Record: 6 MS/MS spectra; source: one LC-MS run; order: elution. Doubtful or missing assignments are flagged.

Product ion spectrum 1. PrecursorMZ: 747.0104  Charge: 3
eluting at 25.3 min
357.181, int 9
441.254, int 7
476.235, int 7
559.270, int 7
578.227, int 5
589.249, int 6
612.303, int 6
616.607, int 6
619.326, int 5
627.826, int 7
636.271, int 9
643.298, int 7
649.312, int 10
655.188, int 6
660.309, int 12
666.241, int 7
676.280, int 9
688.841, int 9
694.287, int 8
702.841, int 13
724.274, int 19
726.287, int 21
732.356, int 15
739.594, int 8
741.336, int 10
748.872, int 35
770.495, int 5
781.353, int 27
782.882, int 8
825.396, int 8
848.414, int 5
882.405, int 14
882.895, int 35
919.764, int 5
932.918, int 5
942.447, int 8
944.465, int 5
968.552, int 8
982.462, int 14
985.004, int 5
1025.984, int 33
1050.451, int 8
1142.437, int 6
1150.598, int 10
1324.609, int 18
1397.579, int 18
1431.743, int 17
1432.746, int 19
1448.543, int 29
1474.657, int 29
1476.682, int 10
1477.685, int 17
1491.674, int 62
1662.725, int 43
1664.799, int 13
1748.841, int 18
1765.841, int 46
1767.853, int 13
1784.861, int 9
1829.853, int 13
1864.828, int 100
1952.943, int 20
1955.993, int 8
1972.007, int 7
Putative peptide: STSVTTTSSASVTTTSNAS[+79.9663]GRR - very low, 20%; else STSVTTTSSASVTTTS[+79.9663]NASGRR - very low, 20%; else STSVTTTSSAS[+79.9663]VTTTSNASGRR - very low, 10%; else STSVTTTSSASVTTT[+79.9663]SNASGRR - very low, 10%
The peaks do not settle the modification site.
Fragment assignments, taking the likeliest candidate:
357.181, int 9 (b4-H2O)
441.254, int 7 (?)
476.235, int 7 (b5)
559.270, int 7 (b6-H2O)
578.227, int 5 (?)
589.249, int 6 (?)
612.303, int 6 (?)
616.607, int 6 (?)
619.326, int 5 (?)
627.826, int 7 (?)
636.271, int 9 (?)
643.298, int 7 (?)
649.312, int 10 (?)
655.188, int 6 (?)
660.309, int 12 (b7-H2O)
666.241, int 7 (?)
676.280, int 9 (?)
688.841, int 9 (y14-H3PO4^2+)
694.287, int 8 (?)
702.841, int 13 (?)
724.274, int 19 (?)
726.287, int 21 (?)
732.356, int 15 (y15-H3PO4^2+)
739.594, int 8 (?)
741.336, int 10 (precursor-NH3^3+)
748.872, int 35 (?)
770.495, int 5 (?)
781.353, int 27 (y15^2+)
782.882, int 8 (y16-H3PO4^2+)
825.396, int 8 (?)
848.414, int 5 (?)
882.405, int 14 (y17^2+)
882.895, int 35 (?)
919.764, int 5 (?)
932.918, int 5 (y18^2+)
942.447, int 8 (?)
944.465, int 5 (?)
968.552, int 8 (?)
982.462, int 14 (y19^2+)
985.004, int 5 (?)
1025.984, int 33 (y20^2+)
1050.451, int 8 (?)
1142.437, int 6 (?)
1150.598, int 10 (?)
1324.609, int 18 (?)
1397.579, int 18 (?)
1431.743, int 17 (?)
1432.746, int 19 (?)
1448.543, int 29 (?)
1474.657, int 29 (y14)
1476.682, int 10 (?)
1477.685, int 17 (?)
1491.674, int 62 (?)
1662.725, int 43 (y16)
1664.799, int 13 (?)
1748.841, int 18 (?)
1765.841, int 46 (?)
1767.853, int 13 (?)
1784.861, int 9 (?)
1829.853, int 13 (?)
1864.828, int 100 (y18)
1952.943, int 20 (y20-H3PO4)
1955.993, int 8 (?)
1972.007, int 7 (?)

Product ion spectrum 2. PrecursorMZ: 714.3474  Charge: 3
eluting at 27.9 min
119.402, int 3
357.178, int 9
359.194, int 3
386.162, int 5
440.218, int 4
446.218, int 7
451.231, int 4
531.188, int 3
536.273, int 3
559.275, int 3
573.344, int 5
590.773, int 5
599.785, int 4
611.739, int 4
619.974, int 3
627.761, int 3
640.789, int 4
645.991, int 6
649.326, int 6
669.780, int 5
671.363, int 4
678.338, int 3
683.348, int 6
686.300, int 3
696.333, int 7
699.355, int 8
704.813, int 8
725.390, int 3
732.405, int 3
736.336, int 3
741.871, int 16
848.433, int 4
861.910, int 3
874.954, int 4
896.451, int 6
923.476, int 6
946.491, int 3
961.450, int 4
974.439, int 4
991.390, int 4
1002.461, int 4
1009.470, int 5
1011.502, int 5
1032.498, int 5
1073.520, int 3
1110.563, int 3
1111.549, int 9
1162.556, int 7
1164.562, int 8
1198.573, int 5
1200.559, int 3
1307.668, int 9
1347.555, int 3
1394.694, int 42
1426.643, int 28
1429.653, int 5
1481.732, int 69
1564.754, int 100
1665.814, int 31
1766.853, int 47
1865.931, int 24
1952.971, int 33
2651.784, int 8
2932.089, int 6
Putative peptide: STSVTTT[-18.0106]SSASVTTTSNASGRR - very low, 10%; else STSVTTTS[-18.0106]SASVTTTSNASGRR - very low, 5%; else STSVT[-18.0106]TTSSASVTTTSNASGRR - very low, 5%; else STSVTTTSS[-18.0106]ASVTTTSNASGRR - very low, 5%
The peaks do not settle the modification site.
Fragment assignments, taking the likeliest candidate:
119.402, int 3 (?)
357.178, int 9 (b4-H2O)
359.194, int 3 (int ASVT)
386.162, int 5 (?)
440.218, int 4 (?)
446.218, int 7 (?)
451.231, int 4 (?)
531.188, int 3 (?)
536.273, int 3 (?)
559.275, int 3 (b6-H2O)
573.344, int 5 (?)
590.773, int 5 (?)
599.785, int 4 (?)
611.739, int 4 (?)
619.974, int 3 (?)
627.761, int 3 (?)
640.789, int 4 (?)
645.991, int 6 (?)
649.326, int 6 (?)
669.780, int 5 (?)
671.363, int 4 (?)
678.338, int 3 (?)
683.348, int 6 (?)
686.300, int 3 (?)
696.333, int 7 (?)
699.355, int 8 (?)
704.813, int 8 (?)
725.390, int 3 (?)
732.405, int 3 (?)
736.336, int 3 (?)
741.871, int 16 (?)
848.433, int 4 (y8)
861.910, int 3 (?)
874.954, int 4 (?)
896.451, int 6 (?)
923.476, int 6 (?)
946.491, int 3 (?)
961.450, int 4 (?)
974.439, int 4 (b11-H2O)
991.390, int 4 (?)
1002.461, int 4 (?)
1009.470, int 5 (?)
1011.502, int 5 (?)
1032.498, int 5 (?)
1073.520, int 3 (b12-H2O)
1110.563, int 3 (?)
1111.549, int 9 (?)
1162.556, int 7 (?)
1164.562, int 8 (?)
1198.573, int 5 (?)
1200.559, int 3 (?)
1307.668, int 9 (y13)
1347.555, int 3 (?)
1394.694, int 42 (y14)
1426.643, int 28 (?)
1429.653, int 5 (?)
1481.732, int 69 (y15)
1564.754, int 100 (y16)
1665.814, int 31 (y17)
1766.853, int 47 (y18)
1865.931, int 24 (y19)
1952.971, int 33 (y20)
2651.784, int 8 (?)
2932.089, int 6 (?)

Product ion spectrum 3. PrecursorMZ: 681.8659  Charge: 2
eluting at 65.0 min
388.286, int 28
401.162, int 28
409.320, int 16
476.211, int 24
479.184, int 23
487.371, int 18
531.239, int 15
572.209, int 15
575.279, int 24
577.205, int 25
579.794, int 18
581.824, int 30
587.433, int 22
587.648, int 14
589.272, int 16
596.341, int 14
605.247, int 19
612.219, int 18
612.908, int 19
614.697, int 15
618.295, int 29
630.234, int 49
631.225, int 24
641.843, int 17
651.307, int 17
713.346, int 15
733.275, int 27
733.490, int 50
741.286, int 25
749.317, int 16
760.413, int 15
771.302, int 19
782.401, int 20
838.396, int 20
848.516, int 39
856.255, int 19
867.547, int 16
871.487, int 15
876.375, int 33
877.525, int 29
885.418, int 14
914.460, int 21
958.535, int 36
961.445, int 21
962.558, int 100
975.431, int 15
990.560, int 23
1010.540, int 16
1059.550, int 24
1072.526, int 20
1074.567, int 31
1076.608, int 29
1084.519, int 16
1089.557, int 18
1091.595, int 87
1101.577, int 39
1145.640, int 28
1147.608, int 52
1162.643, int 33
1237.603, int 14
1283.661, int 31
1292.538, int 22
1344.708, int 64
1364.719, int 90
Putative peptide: [+27.9949]-TAAENDFVVLKK - medium, 75%; else T[+27.9949]AAENDFVVLKK - very low, 15%
The peaks do not settle the modification site.
Fragment assignments, taking the likeliest candidate:
388.286, int 28 (y3)
401.162, int 28 (b4)
409.320, int 16 (?)
476.211, int 24 (int NDFV)
479.184, int 23 (?)
487.371, int 18 (?)
531.239, int 15 (?)
572.209, int 15 (?)
575.279, int 24 (?)
577.205, int 25 (?)
579.794, int 18 (?)
581.824, int 30 (y10^2+)
587.433, int 22 (?)
587.648, int 14 (?)
589.272, int 16 (?)
596.341, int 14 (?)
605.247, int 19 (?)
612.219, int 18 (b6-H2O)
612.908, int 19 (?)
614.697, int 15 (?)
618.295, int 29 (?)
630.234, int 49 (b6)
631.225, int 24 (?)
641.843, int 17 (?)
651.307, int 17 (?)
713.346, int 15 (?)
733.275, int 27 (?)
733.490, int 50 (y6)
741.286, int 25 (?)
749.317, int 16 (?)
760.413, int 15 (?)
771.302, int 19 (?)
782.401, int 20 (?)
838.396, int 20 (?)
848.516, int 39 (y7)
856.255, int 19 (?)
867.547, int 16 (?)
871.487, int 15 (?)
876.375, int 33 (b8)
877.525, int 29 (?)
885.418, int 14 (?)
914.460, int 21 (?)
958.535, int 36 (?)
961.445, int 21 (?)
962.558, int 100 (y8)
975.431, int 15 (b9)
990.560, int 23 (?)
1010.540, int 16 (?)
1059.550, int 24 (?)
1072.526, int 20 (?)
1074.567, int 31 (y9-NH3)
1076.608, int 29 (?)
1084.519, int 16 (?)
1089.557, int 18 (?)
1091.595, int 87 (y9)
1101.577, int 39 (?)
1145.640, int 28 (?)
1147.608, int 52 (?)
1162.643, int 33 (y10)
1237.603, int 14 (?)
1283.661, int 31 (?)
1292.538, int 22 (?)
1344.708, int 64 (?)
1364.719, int 90 (?)

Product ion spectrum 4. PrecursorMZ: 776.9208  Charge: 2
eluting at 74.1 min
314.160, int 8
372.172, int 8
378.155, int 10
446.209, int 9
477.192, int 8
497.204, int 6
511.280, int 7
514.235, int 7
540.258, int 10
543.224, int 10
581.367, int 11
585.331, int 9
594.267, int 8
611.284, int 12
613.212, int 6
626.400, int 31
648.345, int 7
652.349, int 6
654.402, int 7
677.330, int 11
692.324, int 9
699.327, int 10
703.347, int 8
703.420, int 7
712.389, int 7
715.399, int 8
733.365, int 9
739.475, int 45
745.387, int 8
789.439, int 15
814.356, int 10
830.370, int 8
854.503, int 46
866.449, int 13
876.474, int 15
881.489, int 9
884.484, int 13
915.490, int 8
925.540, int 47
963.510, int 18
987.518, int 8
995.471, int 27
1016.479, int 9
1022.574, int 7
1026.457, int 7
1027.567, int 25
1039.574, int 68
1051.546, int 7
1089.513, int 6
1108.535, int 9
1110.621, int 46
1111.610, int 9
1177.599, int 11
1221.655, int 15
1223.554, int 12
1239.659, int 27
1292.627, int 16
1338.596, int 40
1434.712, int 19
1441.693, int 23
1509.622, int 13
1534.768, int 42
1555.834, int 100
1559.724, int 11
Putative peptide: ALEEANADLE[-18.0106]VKIR - medium, 70%
Fragment assignments:
314.160, int 8 (?)
372.172, int 8 (int LEE)
378.155, int 10 (?)
446.209, int 9 (?)
477.192, int 8 (?)
497.204, int 6 (?)
511.280, int 7 (?)
514.235, int 7 (?)
540.258, int 10 (?)
543.224, int 10 (?)
581.367, int 11 (?)
585.331, int 9 (?)
594.267, int 8 (?)
611.284, int 12 (?)
613.212, int 6 (?)
626.400, int 31 (y5)
648.345, int 7 (?)
652.349, int 6 (?)
654.402, int 7 (?)
677.330, int 11 (?)
692.324, int 9 (?)
699.327, int 10 (b7)
703.347, int 8 (?)
703.420, int 7 (?)
712.389, int 7 (?)
715.399, int 8 (?)
733.365, int 9 (?)
739.475, int 45 (y6)
745.387, int 8 (?)
789.439, int 15 (?)
814.356, int 10 (b8)
830.370, int 8 (?)
854.503, int 46 (y7)
866.449, int 13 (?)
876.474, int 15 (?)
881.489, int 9 (?)
884.484, int 13 (?)
915.490, int 8 (?)
925.540, int 47 (y8)
963.510, int 18 (?)
987.518, int 8 (?)
995.471, int 27 (?)
1016.479, int 9 (?)
1022.574, int 7 (?)
1026.457, int 7 (?)
1027.567, int 25 (?)
1039.574, int 68 (y9)
1051.546, int 7 (?)
1089.513, int 6 (?)
1108.535, int 9 (?)
1110.621, int 46 (y10)
1111.610, int 9 (?)
1177.599, int 11 (?)
1221.655, int 15 (y11-H2O)
1223.554, int 12 (?)
1239.659, int 27 (y11)
1292.627, int 16 (?)
1338.596, int 40 (?)
1434.712, int 19 (?)
1441.693, int 23 (?)
1509.622, int 13 (?)
1534.768, int 42 (?)
1555.834, int 100 (?)
1559.724, int 11 (?)

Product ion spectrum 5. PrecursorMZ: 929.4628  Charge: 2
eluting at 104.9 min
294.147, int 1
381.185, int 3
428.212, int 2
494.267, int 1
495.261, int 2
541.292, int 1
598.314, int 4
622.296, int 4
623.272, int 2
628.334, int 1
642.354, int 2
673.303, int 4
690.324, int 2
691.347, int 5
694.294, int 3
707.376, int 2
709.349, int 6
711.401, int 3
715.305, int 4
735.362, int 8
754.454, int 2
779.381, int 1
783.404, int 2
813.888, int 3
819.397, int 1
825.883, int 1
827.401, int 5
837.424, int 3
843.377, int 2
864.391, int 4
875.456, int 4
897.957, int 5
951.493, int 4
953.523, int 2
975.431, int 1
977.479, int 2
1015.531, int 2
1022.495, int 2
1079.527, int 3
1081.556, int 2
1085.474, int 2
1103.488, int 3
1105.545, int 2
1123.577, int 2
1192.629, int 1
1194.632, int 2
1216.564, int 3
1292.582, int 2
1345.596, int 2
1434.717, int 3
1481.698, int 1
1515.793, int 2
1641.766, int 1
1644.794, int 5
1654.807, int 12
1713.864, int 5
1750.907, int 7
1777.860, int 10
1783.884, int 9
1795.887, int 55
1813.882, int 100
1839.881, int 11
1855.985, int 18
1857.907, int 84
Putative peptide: TLQGLEIELQSQLSM[+15.9949]K + an aluminium ion in place of three protons (+23.958 Da) (site open) - very low, 20%; else TIQGLEIELQSQLSM[+15.9949]K, carrying an aluminium ion in place of three protons (+23.958 Da) at an undetermined site - very low, 20%
Leucine and isoleucine cannot be told apart here.
Fragment assignments, taking the likeliest candidate:
294.147, int 1 (y2)
381.185, int 3 (y3)
428.212, int 2 (?)
494.267, int 1 (y4)
495.261, int 2 (?)
541.292, int 1 (?)
598.314, int 4 (?)
622.296, int 4 (?)
623.272, int 2 (?)
628.334, int 1 (?)
642.354, int 2 (b6)
673.303, int 4 (y11^2+)
690.324, int 2 (?)
691.347, int 5 (y6-H2O)
694.294, int 3 (?)
707.376, int 2 (?)
709.349, int 6 (y6)
711.401, int 3 (?)
715.305, int 4 (?)
735.362, int 8 (?)
754.454, int 2 (?)
779.381, int 1 (?)
783.404, int 2 (?)
813.888, int 3 (y14-NH3^2+)
819.397, int 1 (y7-H2O)
825.883, int 1 (?)
827.401, int 5 (?)
837.424, int 3 (y7)
843.377, int 2 (?)
864.391, int 4 (?)
875.456, int 4 (?)
897.957, int 5 (?)
951.493, int 4 (?)
953.523, int 2 (?)
975.431, int 1 (?)
977.479, int 2 (?)
1015.531, int 2 (?)
1022.495, int 2 (?)
1079.527, int 3 (?)
1081.556, int 2 (?)
1085.474, int 2 (y9-H2O)
1103.488, int 3 (y9)
1105.545, int 2 (?)
1123.577, int 2 (?)
1192.629, int 1 (?)
1194.632, int 2 (?)
1216.564, int 3 (y10)
1292.582, int 2 (?)
1345.596, int 2 (?)
1434.717, int 3 (?)
1481.698, int 1 (?)
1515.793, int 2 (?)
1641.766, int 1 (?)
1644.794, int 5 (?)
1654.807, int 12 (?)
1713.864, int 5 (?)
1750.907, int 7 (?)
1777.860, int 10 (?)
1783.884, int 9 (?)
1795.887, int 55 (?)
1813.882, int 100 (?)
1839.881, int 11 (?)
1855.985, int 18 (?)
1857.907, int 84 (precursor)

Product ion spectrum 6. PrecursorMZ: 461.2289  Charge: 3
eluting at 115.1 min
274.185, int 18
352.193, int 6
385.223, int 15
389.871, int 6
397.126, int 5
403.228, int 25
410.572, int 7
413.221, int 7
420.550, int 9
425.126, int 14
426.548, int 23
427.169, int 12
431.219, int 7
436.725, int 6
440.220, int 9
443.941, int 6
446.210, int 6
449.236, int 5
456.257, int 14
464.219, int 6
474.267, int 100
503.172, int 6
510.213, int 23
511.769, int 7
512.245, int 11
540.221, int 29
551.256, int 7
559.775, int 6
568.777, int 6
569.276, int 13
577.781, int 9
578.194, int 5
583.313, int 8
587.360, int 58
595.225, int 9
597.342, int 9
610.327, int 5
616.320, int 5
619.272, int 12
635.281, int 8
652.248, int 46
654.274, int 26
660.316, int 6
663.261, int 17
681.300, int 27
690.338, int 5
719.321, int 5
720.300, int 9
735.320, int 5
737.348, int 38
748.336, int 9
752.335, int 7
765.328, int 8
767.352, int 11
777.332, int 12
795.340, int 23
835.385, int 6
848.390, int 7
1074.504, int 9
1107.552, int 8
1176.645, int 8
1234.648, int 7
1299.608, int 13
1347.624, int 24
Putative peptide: NLDLDSIIAEVR, carrying an aluminium ion in place of three protons (+23.958 Da) at an undetermined site - fairly high, 90%
Fragment assignments:
274.185, int 18 (y2)
352.193, int 6 (?)
385.223, int 15 (?)
389.871, int 6 (?)
397.126, int 5 (?)
403.228, int 25 (y3)
410.572, int 7 (?)
413.221, int 7 (?)
420.550, int 9 (?)
425.126, int 14 (?)
426.548, int 23 (?)
427.169, int 12 (?)
431.219, int 7 (?)
436.725, int 6 (?)
440.220, int 9 (?)
443.941, int 6 (?)
446.210, int 6 (?)
449.236, int 5 (?)
456.257, int 14 (y4-H2O)
464.219, int 6 (?)
474.267, int 100 (y4)
503.172, int 6 (?)
510.213, int 23 (?)
511.769, int 7 (?)
512.245, int 11 (?)
540.221, int 29 (?)
551.256, int 7 (?)
559.775, int 6 (?)
568.777, int 6 (y10-H2O^2+)
569.276, int 13 (?)
577.781, int 9 (y10^2+)
578.194, int 5 (b5-NH3)
583.313, int 8 (?)
587.360, int 58 (?)
595.225, int 9 (b5)
597.342, int 9 (?)
610.327, int 5 (?)
616.320, int 5 (?)
619.272, int 12 (?)
635.281, int 8 (?)
652.248, int 46 (?)
654.274, int 26 (?)
660.316, int 6 (?)
663.261, int 17 (?)
681.300, int 27 (?)
690.338, int 5 (?)
719.321, int 5 (?)
720.300, int 9 (?)
735.320, int 5 (?)
737.348, int 38 (?)
748.336, int 9 (?)
752.335, int 7 (?)
765.328, int 8 (?)
767.352, int 11 (?)
777.332, int 12 (b7-H2O)
795.340, int 23 (b7)
835.385, int 6 (?)
848.390, int 7 (?)
1074.504, int 9 (?)
1107.552, int 8 (?)
1176.645, int 8 (?)
1234.648, int 7 (?)
1299.608, int 13 (?)
1347.624, int 24 (?)

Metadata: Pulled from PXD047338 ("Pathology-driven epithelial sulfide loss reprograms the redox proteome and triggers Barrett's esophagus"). The biological material was derived from Homo sapiens. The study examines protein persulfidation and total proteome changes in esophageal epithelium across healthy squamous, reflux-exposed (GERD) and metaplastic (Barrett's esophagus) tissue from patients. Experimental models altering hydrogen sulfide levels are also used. The sample: material: esophageal biopsy. The enzyme used for digestion was trypsin. Acquired on timsTOF Pro 2.